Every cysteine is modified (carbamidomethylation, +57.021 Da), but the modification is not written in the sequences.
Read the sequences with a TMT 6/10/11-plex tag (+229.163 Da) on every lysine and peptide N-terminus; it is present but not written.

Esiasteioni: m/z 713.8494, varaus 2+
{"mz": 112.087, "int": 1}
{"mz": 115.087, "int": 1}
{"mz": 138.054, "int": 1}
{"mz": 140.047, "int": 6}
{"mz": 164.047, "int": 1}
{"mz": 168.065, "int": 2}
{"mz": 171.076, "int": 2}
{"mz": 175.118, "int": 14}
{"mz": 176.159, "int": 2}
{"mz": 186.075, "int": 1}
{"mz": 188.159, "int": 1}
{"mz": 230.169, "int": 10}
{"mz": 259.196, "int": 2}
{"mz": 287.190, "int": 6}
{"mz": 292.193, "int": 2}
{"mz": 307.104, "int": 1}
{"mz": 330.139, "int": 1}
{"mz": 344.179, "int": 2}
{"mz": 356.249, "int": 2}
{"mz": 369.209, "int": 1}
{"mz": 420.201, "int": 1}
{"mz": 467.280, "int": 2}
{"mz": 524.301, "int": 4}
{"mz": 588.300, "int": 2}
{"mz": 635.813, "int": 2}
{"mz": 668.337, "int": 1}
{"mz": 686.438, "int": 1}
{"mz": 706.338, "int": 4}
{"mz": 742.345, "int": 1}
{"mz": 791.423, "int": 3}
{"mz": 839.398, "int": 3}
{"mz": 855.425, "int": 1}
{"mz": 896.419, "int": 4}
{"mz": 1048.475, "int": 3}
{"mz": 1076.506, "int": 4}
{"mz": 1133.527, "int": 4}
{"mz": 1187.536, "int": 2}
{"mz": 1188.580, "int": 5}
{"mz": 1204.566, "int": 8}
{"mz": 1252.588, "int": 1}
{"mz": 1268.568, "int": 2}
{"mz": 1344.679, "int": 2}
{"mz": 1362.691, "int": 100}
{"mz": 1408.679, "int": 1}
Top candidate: GPM(+15.99)GPP(+15.99)GPQGDR [65%]; else GP(+15.99)MGPP(+15.99)GPQGDR [10%]
Assignments (best match):
{"mz": 112.087, "int": 1} <immonium R-NH3>
{"mz": 115.087, "int": 1} <unassigned>
{"mz": 138.054, "int": 1} <unassigned>
{"mz": 140.047, "int": 6} <unassigned>
{"mz": 164.047, "int": 1} <unassigned>
{"mz": 168.065, "int": 2} <unassigned>
{"mz": 171.076, "int": 2} <unassigned>
{"mz": 175.118, "int": 14} <y1>
{"mz": 176.159, "int": 2} <unassigned>
{"mz": 186.075, "int": 1} <unassigned>
{"mz": 188.159, "int": 1} <unassigned>
{"mz": 230.169, "int": 10} <cleaved tag>
{"mz": 259.196, "int": 2} <a1>
{"mz": 287.190, "int": 6} <b1>
{"mz": 292.193, "int": 2} <unassigned>
{"mz": 307.104, "int": 1} <unassigned>
{"mz": 330.139, "int": 1} <y3-NH3>
{"mz": 344.179, "int": 2} <unassigned>
{"mz": 356.249, "int": 2} <a2>
{"mz": 369.209, "int": 1} <unassigned>
{"mz": 420.201, "int": 1} <y8^2>
{"mz": 467.280, "int": 2} <b3-CH4SO>
{"mz": 524.301, "int": 4} <b4-CH4SO>
{"mz": 588.300, "int": 2} <b4>
{"mz": 635.813, "int": 2} <unassigned>
{"mz": 668.337, "int": 1} <unassigned>
{"mz": 686.438, "int": 1} <unassigned>
{"mz": 706.338, "int": 4} <unassigned>
{"mz": 742.345, "int": 1} <y7>
{"mz": 791.423, "int": 3} <b7-CH4SO>
{"mz": 839.398, "int": 3} <y8>
{"mz": 855.425, "int": 1} <b7>
{"mz": 896.419, "int": 4} <y9>
{"mz": 1048.475, "int": 3} <unassigned>
{"mz": 1076.506, "int": 4} <y11-CH4SO>
{"mz": 1133.527, "int": 4} <unassigned>
{"mz": 1187.536, "int": 2} <unassigned>
{"mz": 1188.580, "int": 5} <b11-CH4SO>
{"mz": 1204.566, "int": 8} <unassigned>
{"mz": 1252.588, "int": 1} <b11>
{"mz": 1268.568, "int": 2} <unassigned>
{"mz": 1344.679, "int": 2} <unassigned>
{"mz": 1362.691, "int": 100} <unassigned>
{"mz": 1408.679, "int": 1} <unassigned>

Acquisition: Source organism: Nematostella vectensis. Experimental condition: material: decellularized mesoglea (extracellular matrix). Peptides were generated by digestion with trypsin. Spectrometer: Q Exactive.